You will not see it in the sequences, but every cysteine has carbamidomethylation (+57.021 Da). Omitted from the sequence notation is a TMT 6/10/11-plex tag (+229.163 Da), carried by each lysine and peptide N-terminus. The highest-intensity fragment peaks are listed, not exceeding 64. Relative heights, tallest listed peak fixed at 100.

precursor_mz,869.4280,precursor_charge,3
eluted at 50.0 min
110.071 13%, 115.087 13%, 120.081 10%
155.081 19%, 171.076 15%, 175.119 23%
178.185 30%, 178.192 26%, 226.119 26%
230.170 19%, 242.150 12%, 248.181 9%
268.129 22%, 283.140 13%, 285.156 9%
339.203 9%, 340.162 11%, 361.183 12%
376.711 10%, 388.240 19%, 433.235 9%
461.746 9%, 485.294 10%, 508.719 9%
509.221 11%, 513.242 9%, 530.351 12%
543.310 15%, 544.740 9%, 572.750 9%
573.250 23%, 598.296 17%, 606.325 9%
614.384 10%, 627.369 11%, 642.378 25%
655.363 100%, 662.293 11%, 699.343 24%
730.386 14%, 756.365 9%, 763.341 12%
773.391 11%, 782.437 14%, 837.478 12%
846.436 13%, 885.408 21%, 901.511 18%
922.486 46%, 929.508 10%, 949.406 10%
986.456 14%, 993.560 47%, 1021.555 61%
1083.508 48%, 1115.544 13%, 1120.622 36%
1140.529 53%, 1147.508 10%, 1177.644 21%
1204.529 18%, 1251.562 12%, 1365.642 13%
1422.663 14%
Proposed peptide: TGPP[+15.9949]GPP[+15.9949]GVVGPQGPTGETGPM[+15.9949]GER, probability 55%; alternatively TGPP[+15.9949]GPP[+15.9949]GVVGPQGPTGETGP[+15.9949]MGER, probability 15%; alternatively other, probability 30%
Identified fragments (top candidate): 175.119: y1 +R, 361.183: y3 +GE, 662.293: y6 +GPM[+15.9949], 763.341: y7 +T, 949.406: y9 +GE, 1147.508: y11 +PT, 1204.529: y12 +G, 388.240: b2 +TG, 485.294: b3 +P, 655.363: b5 +P[+15.9949]G, 922.486: b8 +PP[+15.9949]G, 1021.555: b9 +V, 1120.622: b10 +V, 1177.644: b11 +G, 598.296: y6-CH4SO, 699.343: y7-CH4SO, 885.408: y9-CH4SO, 986.456: y10-CH4SO, 1083.508: y11-CH4SO, 1140.529: y12-CH4SO, 1365.642: y14-CH4SO, 1422.663: y15-CH4SO, 627.369: a5, 993.560: a9, 268.129: internal GPP[+15.9949], 283.140: internal GPQ, 340.162: internal GPQG, 230.170: tag ion

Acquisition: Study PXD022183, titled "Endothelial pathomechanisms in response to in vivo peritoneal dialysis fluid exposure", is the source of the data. The sample under study is from Homo sapiens. Digested with trypsin. Setup: Q Exactive, HCD.